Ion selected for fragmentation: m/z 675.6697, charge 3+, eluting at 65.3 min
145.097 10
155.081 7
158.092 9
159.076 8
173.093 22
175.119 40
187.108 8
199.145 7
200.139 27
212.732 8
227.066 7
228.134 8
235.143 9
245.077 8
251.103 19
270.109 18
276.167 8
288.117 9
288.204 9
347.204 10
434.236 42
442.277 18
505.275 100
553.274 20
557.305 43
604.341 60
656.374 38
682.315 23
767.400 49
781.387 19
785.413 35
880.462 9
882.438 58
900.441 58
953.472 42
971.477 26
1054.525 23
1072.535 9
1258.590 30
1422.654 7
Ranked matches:
1. SRVVDVEDATADYVASATR	99%
PTMs: none; Precursor mass error: +3.1 ppm; Share of listed intensity explained: 83%; Cleavages seen: 15 of 18; Residues the ladder does not order: S1-V4
Annotation: internal AT-CO 145.097, internal AT-H2O 155.081, y1-NH3+ 158.092, internal AS 159.076, internal AT 173.093, y1+ 175.119, internal VV 199.145, internal ED-H2O 227.066, internal ED 245.077, internal DAT-H2O 270.109, y2+ 276.167, internal DAT 288.117, y3+ 347.204, y4+ 434.236, b4+ 442.277, y5+ 505.275, b5+ 557.305, y6+ 604.341, b6+ 656.374, y7+ 767.400, b7+ 785.413, y8+ 882.438, b8+ 900.441, y9+ 953.472, b9+ 971.477, y10+ 1054.525, b10+ 1072.535, b12+ 1258.590

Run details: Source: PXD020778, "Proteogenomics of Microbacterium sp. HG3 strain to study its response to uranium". The sample originates from Microbacterium sp. The sample: strain: HG3. The digestion used trypsin. Spectra from Q Exactive HF.